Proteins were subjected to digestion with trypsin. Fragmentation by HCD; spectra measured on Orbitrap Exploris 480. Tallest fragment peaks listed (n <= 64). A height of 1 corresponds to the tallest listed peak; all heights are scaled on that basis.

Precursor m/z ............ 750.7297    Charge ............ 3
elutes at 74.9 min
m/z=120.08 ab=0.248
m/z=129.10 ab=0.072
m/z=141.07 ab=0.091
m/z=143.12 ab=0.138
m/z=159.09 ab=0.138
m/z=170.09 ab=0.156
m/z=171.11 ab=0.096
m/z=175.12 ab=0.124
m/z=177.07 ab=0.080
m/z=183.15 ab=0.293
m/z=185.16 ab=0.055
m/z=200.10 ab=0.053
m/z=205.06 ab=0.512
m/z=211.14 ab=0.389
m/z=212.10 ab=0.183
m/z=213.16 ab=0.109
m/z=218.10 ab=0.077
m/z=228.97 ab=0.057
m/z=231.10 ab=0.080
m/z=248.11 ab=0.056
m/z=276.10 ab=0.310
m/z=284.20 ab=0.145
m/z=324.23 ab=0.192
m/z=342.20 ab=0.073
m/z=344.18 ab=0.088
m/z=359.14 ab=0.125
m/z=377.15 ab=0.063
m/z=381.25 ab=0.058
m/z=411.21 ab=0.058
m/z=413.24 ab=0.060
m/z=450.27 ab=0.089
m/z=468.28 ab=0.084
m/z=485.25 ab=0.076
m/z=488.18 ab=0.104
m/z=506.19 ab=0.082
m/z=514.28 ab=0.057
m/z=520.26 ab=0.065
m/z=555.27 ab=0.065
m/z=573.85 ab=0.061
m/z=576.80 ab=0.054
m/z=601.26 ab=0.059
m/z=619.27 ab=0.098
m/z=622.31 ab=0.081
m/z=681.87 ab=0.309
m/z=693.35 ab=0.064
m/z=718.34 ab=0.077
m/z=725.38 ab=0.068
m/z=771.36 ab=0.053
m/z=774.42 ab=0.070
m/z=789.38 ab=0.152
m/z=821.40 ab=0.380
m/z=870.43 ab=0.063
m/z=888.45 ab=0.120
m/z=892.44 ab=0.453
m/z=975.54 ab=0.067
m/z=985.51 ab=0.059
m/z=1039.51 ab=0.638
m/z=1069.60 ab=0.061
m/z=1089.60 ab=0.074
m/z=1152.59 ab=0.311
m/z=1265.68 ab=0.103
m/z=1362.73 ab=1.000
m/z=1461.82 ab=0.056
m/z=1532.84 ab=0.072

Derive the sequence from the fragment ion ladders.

The precursor at m/z 750.7297 with charge 3+ has a neutral mass of 2249.167 Da.

Reading the y ions from the C-terminus, with water plus a proton (19.018) as the start:
y1 175.12: +156.10 = R
y3 485.25: +310.13 = possibly F + Y (order not shown)
y4 622.31: +137.06 = H
y5 693.35: +71.04 = A
y? 821.40: +128.05 = possibly Q, or A + G (order not shown)
y? 892.44: +71.04 = A
y? 1039.51: +147.07 = F
y? 1152.59: +113.08 = L/I
y? 1265.68: +113.09 = L/I
y? 1362.73: +97.05 = P
y? 1532.84: +170.11 = possibly A + V, or G + L/I (order not shown)
What is left from the last y ion to MH+: 717.33 = a gap, not read here

b ions, from the N-terminus, starting at a proton (1.007):
b2 205.06: +204.05 = possibly G + M(+15.99) (order not shown)
b3 276.10: +71.04 = A
b4 377.15: +101.05 = T
b5 506.19: +129.04 = E
b6 619.27: +113.08 = L/I
b7 718.34: +99.07 = V
b8 789.38: +71.04 = A
b9 888.45: +99.07 = V
b10 985.51: +97.06 = P

Together the steps give <gap 204.05>ATELVAVPLLFA<gap 128.05>AH<gap 310.13>R, with each open stretch written as its mass. Each L may be isoleucine.

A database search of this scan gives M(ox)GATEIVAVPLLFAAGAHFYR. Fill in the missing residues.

M(ox)G accounts for the 204.05 gap (calc. 204.057).
AG accounts for the 128.05 gap (calc. 128.059).
FY accounts for the 310.13 gap (calc. 310.132).
Whole peptide: calculated 2249.167 Da, measured 2249.167.

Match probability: 0.99
Ions assigned: 120.08 Imm-F, 141.07 b2-CH4SO, 143.12 VA-CO internal, 171.11 VA internal, 175.12 y1, 177.07 a2, 183.15 PL-CO internal, 185.16 IV-CO internal, 200.10 AAG internal, 205.06 b2, 211.14 PL internal, 212.10 b3-CH4SO, 213.16 IV internal, 231.10 TE internal, 248.11 a3, 276.10 b3, 284.20 IVA internal, 324.23 PLL internal, 342.20 EIV internal, 344.18 TEI internal, 359.14 b4-H2O, 377.15 b4, 381.25 AVPL internal, 411.21 y7++, 413.24 EIVA internal, 485.25 y3, 488.18 b5-H2O, 506.19 b5, 520.26 y9++, 576.80 y10++, 601.26 b6-H2O, 619.27 b6, 622.31 y4, 681.87 y12++, 693.35 y5, 718.34 b7, 725.38 b8-CH4SO, 771.36 b8-H2O, 789.38 b8, 821.40 y7, 870.43 b9-H2O, 888.45 b9, 892.44 y8, 985.51 b10, 1039.51 y9, 1152.59 y10, 1265.68 y11, 1362.73 y12, 1532.84 y14